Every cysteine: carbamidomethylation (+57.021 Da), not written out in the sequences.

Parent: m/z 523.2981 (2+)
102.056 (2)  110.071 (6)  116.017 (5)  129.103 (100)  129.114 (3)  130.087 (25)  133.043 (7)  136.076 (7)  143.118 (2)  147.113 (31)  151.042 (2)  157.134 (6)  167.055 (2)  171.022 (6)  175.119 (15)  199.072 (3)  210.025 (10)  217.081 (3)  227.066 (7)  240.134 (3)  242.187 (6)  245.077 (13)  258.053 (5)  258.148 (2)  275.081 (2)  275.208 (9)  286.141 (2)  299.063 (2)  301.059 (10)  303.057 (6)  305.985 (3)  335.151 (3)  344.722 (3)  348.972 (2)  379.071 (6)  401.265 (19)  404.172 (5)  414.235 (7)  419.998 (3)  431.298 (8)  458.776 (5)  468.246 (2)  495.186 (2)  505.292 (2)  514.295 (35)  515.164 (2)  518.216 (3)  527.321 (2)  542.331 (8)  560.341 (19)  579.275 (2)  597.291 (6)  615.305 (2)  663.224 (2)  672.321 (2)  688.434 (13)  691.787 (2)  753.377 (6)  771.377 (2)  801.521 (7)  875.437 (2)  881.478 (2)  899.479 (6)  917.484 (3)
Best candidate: EDLKEGVKK (prob. 99%)
Molecular formula: C45H80N12O16 | Calculated mass: 1044.5815 Da | Precursor mass error: +0.1 ppm | Protein match: Uncharacterized protein (CD630_21120, Q185Q3) | Taxon: Clostridioides difficile
Fragment assignments: a1 = 102.056 | y1-H2O = 129.103 | y1-NH3 = 130.087 | y1 = 147.113 | a2 = 217.081 | b2-H2O = 227.066 | int(KE-H2O) = 240.134 | int(LK) = 242.187 | b2 = 245.077 | int(KE) = 258.148 | y2 = 275.208 | int(EGV) = 286.141 | y6^2 = 344.722 | y7^2 = 401.265 | int(KEGV) = 414.235 | y4 = 431.298 | y8^2 = 458.776 | b4-H2O = 468.246 | precursor-H2O^2 = 514.295 | y5-H2O = 542.331 | y5 = 560.341 | b5-H2O = 597.291 | b5 = 615.305 | b6 = 672.321 | y6 = 688.434 | b7-H2O = 753.377 | y7 = 801.521 | b8-H2O = 881.478 | b8 = 899.479

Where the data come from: The sample was obtained from Clostridioides difficile 630. Conditions of this sample: strain: 630; material: spores; extract: total spore proteins, urea 8 M. Proteins were proteolysed with trypsin. Run on Q Exactive HF, fragmented with HCD.